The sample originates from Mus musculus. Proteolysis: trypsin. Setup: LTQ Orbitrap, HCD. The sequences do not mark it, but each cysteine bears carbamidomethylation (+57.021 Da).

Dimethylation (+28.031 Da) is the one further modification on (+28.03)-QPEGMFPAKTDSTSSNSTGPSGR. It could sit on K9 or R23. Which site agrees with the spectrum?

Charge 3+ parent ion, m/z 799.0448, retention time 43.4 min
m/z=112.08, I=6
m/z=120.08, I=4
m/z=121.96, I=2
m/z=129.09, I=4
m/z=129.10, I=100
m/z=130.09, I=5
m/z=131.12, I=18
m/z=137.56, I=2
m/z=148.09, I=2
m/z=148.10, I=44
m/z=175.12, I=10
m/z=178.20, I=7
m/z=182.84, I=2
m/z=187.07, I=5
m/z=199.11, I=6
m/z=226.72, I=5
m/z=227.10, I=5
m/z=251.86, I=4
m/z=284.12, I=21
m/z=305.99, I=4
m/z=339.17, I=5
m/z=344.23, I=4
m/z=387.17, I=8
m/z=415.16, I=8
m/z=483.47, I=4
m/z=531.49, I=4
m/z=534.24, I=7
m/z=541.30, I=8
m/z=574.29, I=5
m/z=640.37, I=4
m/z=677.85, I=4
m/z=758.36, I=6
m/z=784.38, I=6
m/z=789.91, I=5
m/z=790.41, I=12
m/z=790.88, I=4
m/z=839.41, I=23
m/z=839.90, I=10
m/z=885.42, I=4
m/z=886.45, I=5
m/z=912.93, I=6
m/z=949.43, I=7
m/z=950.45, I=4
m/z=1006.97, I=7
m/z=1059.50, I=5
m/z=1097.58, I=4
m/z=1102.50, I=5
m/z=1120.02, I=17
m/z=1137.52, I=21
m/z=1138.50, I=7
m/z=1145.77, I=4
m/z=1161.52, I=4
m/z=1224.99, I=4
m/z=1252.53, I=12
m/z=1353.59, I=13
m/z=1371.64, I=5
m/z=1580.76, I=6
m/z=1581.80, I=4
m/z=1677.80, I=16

The site is K9: (+28.03)-QPEGMFPAK(+28.03)TDSTSSNSTGPSGR. When tested against y12 at 1137.52, y13 at 1252.53 and y14 at 1353.59, the placement at K9 holds and the placement at R23 does not.

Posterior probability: 0.90
Annotated peaks: 120.08 (immonium F) | 129.10 (a1) | 175.12 (y1) | 187.07 (int(EG)) | 199.11 (int(PE-CO)) | 227.10 (int(PE)) | 284.12 (int(PEG)) | 541.30 (int(PAK(+28.03)TD)) | 574.29 (y6) | 758.36 (y8-NH3) | 790.88 (y16++) | 839.41 (y17++) | 912.93 (y18++) | 949.43 (y10) | 1006.97 (y20++) | 1102.50 (b22-NH3++) | 1120.02 (y22++) | 1137.52 (y12) | 1252.53 (y13) | 1353.59 (y14) | 1580.76 (y16) | 1677.80 (y17)